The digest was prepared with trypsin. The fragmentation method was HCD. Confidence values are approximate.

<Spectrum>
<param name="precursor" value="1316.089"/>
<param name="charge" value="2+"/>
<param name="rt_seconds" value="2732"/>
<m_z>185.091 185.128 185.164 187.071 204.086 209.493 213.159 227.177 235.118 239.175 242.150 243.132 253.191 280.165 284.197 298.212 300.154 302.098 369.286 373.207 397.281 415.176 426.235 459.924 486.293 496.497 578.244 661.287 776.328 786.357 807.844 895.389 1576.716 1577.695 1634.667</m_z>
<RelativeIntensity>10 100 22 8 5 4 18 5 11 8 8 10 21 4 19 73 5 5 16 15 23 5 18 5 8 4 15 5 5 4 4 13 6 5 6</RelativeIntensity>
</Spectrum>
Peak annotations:
- y15, 1634.667
- b2 +IA, 185.128
- b3 +L, 298.212
- b4 +V, 397.281
- a4, 369.286
- PS internal, 185.091
- LV-28 internal, 185.164
- GE internal, 187.071
- LV internal, 213.159
- PH internal, 235.118
- EL internal, 243.132
- ALV internal, 284.197
- GEL internal, 300.154
- DGE internal, 302.098
Best hit: IALVIDGEGELEMAC[+57.0215]PHMPSSSSNS (60%)